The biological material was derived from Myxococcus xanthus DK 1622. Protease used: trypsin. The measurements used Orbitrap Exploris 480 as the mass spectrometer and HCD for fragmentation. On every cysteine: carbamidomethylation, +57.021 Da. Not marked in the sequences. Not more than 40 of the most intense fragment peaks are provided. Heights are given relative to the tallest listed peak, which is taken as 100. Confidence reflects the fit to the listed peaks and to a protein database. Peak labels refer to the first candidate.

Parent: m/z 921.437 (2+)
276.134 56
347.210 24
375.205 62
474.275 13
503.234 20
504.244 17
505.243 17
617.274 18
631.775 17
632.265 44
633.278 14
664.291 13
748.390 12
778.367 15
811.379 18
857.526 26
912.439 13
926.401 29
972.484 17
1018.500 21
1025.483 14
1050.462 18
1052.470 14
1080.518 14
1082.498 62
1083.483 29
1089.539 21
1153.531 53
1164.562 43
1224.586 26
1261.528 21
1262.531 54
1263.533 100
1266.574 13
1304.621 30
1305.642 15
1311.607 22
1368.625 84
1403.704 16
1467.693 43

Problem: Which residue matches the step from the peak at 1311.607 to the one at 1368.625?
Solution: A difference of 57.018 is observed; it matches glycine (G), residue mass 57.021.

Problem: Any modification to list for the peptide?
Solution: Affirmative: oxidation on M15.

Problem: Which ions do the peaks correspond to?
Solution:
811.38,y7
926.40,y8
1025.48,y9
1082.50,y10
1153.53,y11
1224.59,y12
1311.61,y13
1368.63,y14
1467.69,y15
276.13,b3
375.21,b4
474.28,b5
504.24,y9-H2O²⁺
1018.50,y10-CH4SO
1089.54,y11-CH4SO
1304.62,y14-CH4SO
1403.70,y15-CH4SO
347.21,a4
912.44,precursor-H2O²⁺

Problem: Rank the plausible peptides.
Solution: GAFVVGSAAGVDFVM(+15.99)GDAR, 90%

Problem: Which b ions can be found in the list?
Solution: b3, b4 and b5.